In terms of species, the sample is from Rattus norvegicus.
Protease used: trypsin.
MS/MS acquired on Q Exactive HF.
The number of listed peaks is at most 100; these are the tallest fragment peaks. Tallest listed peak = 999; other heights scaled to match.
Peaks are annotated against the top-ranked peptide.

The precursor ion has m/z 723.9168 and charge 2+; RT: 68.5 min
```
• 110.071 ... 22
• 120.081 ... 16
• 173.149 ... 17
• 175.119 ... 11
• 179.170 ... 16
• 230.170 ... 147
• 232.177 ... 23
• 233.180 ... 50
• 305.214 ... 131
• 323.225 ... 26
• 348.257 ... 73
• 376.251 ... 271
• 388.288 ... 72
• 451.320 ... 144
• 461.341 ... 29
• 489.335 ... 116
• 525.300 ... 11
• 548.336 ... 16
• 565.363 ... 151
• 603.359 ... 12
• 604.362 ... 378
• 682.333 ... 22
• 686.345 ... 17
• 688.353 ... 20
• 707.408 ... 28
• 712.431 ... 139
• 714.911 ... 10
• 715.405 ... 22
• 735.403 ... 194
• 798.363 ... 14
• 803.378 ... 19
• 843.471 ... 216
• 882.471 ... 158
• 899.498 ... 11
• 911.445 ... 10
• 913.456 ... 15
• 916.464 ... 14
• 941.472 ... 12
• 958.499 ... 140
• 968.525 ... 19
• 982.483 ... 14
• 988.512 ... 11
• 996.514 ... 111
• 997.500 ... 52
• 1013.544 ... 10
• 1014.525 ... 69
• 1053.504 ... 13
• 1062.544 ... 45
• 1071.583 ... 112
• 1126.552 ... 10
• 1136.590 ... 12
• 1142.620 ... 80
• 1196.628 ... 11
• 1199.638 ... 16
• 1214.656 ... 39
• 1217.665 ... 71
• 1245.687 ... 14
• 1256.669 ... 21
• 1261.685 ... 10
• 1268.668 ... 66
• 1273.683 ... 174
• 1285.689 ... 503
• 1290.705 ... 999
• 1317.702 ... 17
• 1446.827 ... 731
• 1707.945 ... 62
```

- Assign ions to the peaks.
  y1 at 451.320, y2 at 565.363, y3 at 712.431, y4 at 843.471, y5 at 958.499, y6 at 1071.583, b1 at 376.251, b2 at 489.335, b3 at 604.362, b4 at 735.403, b5 at 882.471, b6 at 996.514, y2-NH3 at 548.336, y5-NH3 at 941.472, a1 at 348.257, a2 at 461.341, a4 at 707.408, a6 at 968.525, prec-H2O^2+ at 714.911, prec-NH3^2+ at 715.405, prec at 1446.827, imm F at 120.081, intact tag at 305.214

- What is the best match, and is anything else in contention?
  - [TMTpro]-AIDMFNK[TMTpro]	99%

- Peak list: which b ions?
  b1, b2, b3, b4, b5 and b6.

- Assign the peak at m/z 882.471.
  At m/z 882.471 the ion is b5, which denotes the first 5 residues (AIDMF), charge 1+.